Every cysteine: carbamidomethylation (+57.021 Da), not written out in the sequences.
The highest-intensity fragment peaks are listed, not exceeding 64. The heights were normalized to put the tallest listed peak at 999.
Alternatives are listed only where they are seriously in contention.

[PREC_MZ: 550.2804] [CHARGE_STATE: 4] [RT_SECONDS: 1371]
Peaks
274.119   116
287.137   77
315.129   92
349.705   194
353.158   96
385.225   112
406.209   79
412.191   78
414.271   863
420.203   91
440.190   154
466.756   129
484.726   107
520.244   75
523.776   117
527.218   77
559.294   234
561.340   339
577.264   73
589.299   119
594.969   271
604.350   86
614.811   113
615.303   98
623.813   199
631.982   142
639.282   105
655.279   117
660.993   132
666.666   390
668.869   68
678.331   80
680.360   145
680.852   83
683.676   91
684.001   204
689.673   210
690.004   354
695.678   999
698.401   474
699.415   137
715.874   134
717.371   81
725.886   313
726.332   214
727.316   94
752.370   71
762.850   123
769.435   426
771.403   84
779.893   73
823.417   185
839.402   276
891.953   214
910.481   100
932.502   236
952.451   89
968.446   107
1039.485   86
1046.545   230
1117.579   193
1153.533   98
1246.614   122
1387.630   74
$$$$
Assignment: LSSQHSQALEANYAHFPGLK, high
Modifications: none
Theoretical neutral mass: 2197.0916 Da
Precursor error: +0.4 ppm
Bonds covered: 15 of 19
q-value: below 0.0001
Neutral mass: 2197.092 Da
Identified fragments: 414.271: y4 | 561.340: y5 | 698.401: y6 | 349.705: y6^2 | 769.435: y7 | 385.225: y7^2 | 932.502: y8 | 466.756: y8^2 | 1046.545: y9 | 523.776: y9^2 | 1117.579: y10 | 559.294: y10^2 | 1246.614: y11 | 623.813: y11^2 | 680.360: y12^2 | 715.874: y13^2 | 779.893: y14^2 | 823.417: y15^2 | 891.953: y16^2 | 594.969: y16^3 | 666.666: y18^3 | 695.678: y19^3 | 839.402: b8 | 420.203: b8^2 | 614.811: y11-H2O^2 | 615.303: y11-NH3^2 | 771.403: y14-NH3^2 | 287.137: SQA internal | 315.129: EAN internal | 353.158: SQH internal | 440.190: SSQH internal

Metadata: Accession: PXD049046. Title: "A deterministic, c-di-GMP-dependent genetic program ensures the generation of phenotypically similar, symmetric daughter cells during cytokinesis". This sample is of Myxococcus xanthus origin. Experimental condition: material: cells; treatment: biotin 100 µM and cephalexin 35 µg/ml; time: 4 h; medium: 1% CTT liquid medium; extract: streptavidin enrichment of biotinylated proteins, on-bead tryptic digest. The protease here was trypsin. Fragmentation was carried out by HCD, with Orbitrap Exploris 480 as the instrument.